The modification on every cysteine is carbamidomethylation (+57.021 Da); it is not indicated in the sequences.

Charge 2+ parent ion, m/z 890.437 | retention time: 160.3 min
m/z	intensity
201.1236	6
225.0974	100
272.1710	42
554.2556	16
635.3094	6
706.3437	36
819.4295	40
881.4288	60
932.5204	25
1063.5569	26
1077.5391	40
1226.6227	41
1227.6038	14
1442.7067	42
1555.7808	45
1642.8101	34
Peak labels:
635.3094 y6
706.3437 y7 +A
819.4295 y8 +I
932.5204 y9 +I
1063.5569 y10 +M
1226.6227 y11 +Y
1442.7067 y13 +TD
1555.7808 y14 +L
1642.8101 y15 +S
225.0974 b2 +HS
554.2556 b5 +LTD
881.4288 precursor-H2O^2+
201.1236 internal-SL
Best hit: HSLTDYMIIATGTSNR
Estimated confidence: very strong, 99%
Runners-up: none in contention
Mods: none | Monoisotopic mass: 1778.8621 Da | Share of listed intensity explained: 83% | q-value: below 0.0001 | From protein: Ribosomal silencing factor RsfS (rsfS, Q88DL6) | Residues: 36-51 | Precursor neutral mass: 1778.859 Da | Residues the ladder does not order: T4-D5, T11-R16

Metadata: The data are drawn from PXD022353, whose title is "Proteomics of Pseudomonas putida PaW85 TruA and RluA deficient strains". The sample under study is from Pseudomonas putida KT2440. Sample conditions: strain: PaW85 (KT2440 isogenic); material: whole cells; genotype: rluA deletion; medium: M9 glucose + casamino acids; time: mid-log phase. Enzyme: trypsin. These spectra were measured on LTQ Orbitrap XL.